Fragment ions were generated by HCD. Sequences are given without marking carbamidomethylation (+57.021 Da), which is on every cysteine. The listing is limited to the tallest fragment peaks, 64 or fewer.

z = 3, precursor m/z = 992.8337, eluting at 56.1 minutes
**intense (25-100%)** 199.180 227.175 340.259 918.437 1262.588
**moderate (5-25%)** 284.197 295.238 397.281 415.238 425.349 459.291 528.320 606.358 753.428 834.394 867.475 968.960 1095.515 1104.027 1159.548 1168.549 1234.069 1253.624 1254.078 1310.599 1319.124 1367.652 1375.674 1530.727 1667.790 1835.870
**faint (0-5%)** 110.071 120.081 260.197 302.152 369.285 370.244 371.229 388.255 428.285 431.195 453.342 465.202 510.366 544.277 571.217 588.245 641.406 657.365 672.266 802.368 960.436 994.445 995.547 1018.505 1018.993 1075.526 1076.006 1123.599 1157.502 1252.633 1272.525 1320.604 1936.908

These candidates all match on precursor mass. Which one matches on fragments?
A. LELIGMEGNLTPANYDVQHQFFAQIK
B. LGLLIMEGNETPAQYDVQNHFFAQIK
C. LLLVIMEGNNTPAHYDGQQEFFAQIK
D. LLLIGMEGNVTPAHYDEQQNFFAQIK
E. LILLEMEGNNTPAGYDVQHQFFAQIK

Answer: D

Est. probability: 0.99
Annotation: 227.175 (b2), 199.180 (a2), 1262.588 (y22++), 340.259 (b3), 918.437 (y15++), 1104.027 (y19++), 1319.124 (y23++), 968.960 (y16++), 1168.549 (y20++), 1835.870 (y15), 284.197 (internal LIG), 1234.069 (y21++), 459.291 (y4), 606.358 (y5), 1530.727 (y12), 1367.652 (y11), 1375.674 (y24++), 397.281 (internal LLIG), 834.394 (y13++), 867.475 (y7), 1254.078 (y22-NH3++), 1159.548 (y20-H2O++), 425.349 (a4), 753.428 (y6), 415.238 (internal LIGM), 1310.599 (y23-NH3++), 1667.790 (y13), 1095.515 (y19-NH3++), 260.197 (y2), 1075.526 (y18++), 1018.505 (y17++), 388.255 (y3), 1123.599 (y9), 1252.633 (y10), 302.152 (internal IGM), 371.229 (y3-NH3), 453.342 (b4), 370.244 (y3-H2O), 120.081 (imm F), 960.436 (y16-NH3++), 510.366 (b5), 1936.908 (y16), 431.195 (internal IGME), 110.071 (imm H), 641.406 (b6)